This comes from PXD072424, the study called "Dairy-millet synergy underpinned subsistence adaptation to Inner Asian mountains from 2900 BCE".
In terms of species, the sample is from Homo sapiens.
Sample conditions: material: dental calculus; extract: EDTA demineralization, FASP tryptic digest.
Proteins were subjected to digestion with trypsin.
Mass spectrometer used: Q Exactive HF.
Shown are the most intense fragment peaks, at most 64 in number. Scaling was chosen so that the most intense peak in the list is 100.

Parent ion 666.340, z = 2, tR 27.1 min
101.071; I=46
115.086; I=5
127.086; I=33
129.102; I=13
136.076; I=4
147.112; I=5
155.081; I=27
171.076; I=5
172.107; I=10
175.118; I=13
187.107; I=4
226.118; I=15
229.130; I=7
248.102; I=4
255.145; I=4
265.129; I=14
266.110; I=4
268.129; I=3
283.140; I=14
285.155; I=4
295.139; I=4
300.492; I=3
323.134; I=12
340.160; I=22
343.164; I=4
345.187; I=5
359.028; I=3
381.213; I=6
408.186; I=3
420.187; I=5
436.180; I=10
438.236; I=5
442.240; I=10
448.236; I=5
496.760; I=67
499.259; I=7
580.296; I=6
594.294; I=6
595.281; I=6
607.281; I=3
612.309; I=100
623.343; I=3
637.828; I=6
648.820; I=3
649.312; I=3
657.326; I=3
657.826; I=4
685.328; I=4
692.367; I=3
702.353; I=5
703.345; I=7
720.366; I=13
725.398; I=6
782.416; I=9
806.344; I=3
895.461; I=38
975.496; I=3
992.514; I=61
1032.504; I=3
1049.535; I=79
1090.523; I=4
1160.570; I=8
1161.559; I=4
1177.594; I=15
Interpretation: GPQGPP[+15.9949]GLP[+15.9949]GPP[+15.9949]GR [medium, 75%]
Measured neutral mass: 1330.665 Da
Ions assigned: Imm-Q 101.071 | a2+ 127.086 | b2+ 155.081 | P[+15.9949]G internal 171.076 | y1+ 175.118 | PQ internal 226.118 | a3+ 255.145 | b3-H2O+ 265.129 | b3-NH3+ 266.110 | GPP[+15.9949] internal 268.129 | b3+ 283.140 | b4-NH3+ 323.134 | b4+ 340.160 | y3+ 345.187 | PP[+15.9949]GL internal 381.213 | b5-NH3+ 420.187 | y4+ 442.240 | y9++ 448.236 | y10++ 496.760 | y5+ 499.259 | y6-NH3+ 595.281 | b7+ 607.281 | y6+ 612.309 | y13++ 637.828 | p-H2O++ 657.326 | p-NH3++ 657.826 | a8+ 692.367 | b8-H2O+ 702.353 | b8-NH3+ 703.345 | b8+ 720.366 | y7+ 725.398 | y8+ 782.416 | y9+ 895.461 | y10-NH3+ 975.496 | y10+ 992.514 | y11-NH3+ 1032.504 | y11+ 1049.535 | y12-NH3+ 1160.570 | y12+ 1177.594